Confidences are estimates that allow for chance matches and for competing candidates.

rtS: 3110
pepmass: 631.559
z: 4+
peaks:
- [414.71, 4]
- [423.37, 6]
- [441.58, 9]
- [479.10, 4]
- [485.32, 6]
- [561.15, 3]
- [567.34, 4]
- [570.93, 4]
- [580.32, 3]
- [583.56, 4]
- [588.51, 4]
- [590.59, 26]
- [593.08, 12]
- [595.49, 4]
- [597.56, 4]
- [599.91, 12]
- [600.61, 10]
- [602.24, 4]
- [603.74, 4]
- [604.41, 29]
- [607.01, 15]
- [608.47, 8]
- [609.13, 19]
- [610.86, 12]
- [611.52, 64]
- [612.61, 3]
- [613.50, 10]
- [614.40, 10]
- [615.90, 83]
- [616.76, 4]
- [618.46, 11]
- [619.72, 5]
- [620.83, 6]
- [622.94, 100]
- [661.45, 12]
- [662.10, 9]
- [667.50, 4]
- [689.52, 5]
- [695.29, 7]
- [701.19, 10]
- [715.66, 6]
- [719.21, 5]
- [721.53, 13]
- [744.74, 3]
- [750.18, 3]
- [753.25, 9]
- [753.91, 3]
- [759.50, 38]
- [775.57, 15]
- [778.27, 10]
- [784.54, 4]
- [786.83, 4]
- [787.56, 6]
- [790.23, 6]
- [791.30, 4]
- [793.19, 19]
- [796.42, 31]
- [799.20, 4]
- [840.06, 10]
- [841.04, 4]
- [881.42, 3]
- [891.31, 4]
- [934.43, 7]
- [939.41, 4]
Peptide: M[Oxidation]TIREPTELDHLM[Oxidation]KEEDYLK
How sure: confident
Could also be: -
Mods: oxidation on M1 and oxidation on M13
Chemical formula: C108H175N27O38S2
Theoretical neutral mass: 2522.2033 Da
Share of listed intensity explained: 22%
What each peak is:
y(9) 2+ or b(10)-H2O 2+	593.08
y(10) 2+ or b(11)-H2O 2+	661.45
b(17) 3+	701.19
y(17) 3+	721.53
y(18) 3+	759.50
y(12) 2+	775.57
y(6)-H2O	778.27
b(19) 3+ or y(19) 3+	793.19
y(6)	796.42
y(13) 2+	840.06

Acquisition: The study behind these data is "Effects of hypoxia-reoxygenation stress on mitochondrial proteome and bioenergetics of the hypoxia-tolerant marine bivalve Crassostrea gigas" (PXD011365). Organism(s): Magallana gigas. Conditions of this sample: material: gill mitochondria. Protease used: trypsin. Fragmentation: CID. MS2 resolution: low (0.5 m/z tolerance).